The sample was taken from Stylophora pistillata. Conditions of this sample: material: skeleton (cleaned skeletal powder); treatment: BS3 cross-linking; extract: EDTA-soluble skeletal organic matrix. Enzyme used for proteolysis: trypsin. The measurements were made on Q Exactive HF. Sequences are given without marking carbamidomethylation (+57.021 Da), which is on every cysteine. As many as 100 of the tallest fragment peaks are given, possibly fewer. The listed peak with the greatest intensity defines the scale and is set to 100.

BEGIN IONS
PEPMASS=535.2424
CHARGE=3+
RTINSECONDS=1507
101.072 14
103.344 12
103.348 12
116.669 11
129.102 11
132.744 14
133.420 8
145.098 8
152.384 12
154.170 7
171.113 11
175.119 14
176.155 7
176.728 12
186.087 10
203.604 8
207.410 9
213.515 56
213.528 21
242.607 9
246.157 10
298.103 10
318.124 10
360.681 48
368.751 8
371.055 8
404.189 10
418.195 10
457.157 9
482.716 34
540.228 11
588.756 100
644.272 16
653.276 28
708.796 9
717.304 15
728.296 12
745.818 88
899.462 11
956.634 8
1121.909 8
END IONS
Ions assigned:
- 175.119: y1 +R
- 246.157: y2 +A
- 360.681: y6++
- 418.195: y7++ +D
- 482.716: y8++ +E
- 540.228: y9++ +D
- 588.756: y10++ +P
- 653.276: y11++ +E
- 717.304: y12++ +Q
- 745.818: y13++ +G
- 171.113: b2 +LG
- 644.272: y11-H2O++
- 708.796: y12-NH3++
- 186.087: int(GQ)
- 457.157: int(PDED)
- 101.072: immonium Q
Peptide candidates:
* LGQEPDEDGRTCAR: confident
Modified residues: only the fixed ones
Chemical formula: C62H102N22O26S
Precursor mass error: -0.2 ppm
Matched intensity: 59%
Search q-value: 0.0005
Protein: C3/C5 convertase (C3, A0A2B4SDG2)
Neutral mass: 1602.705 Da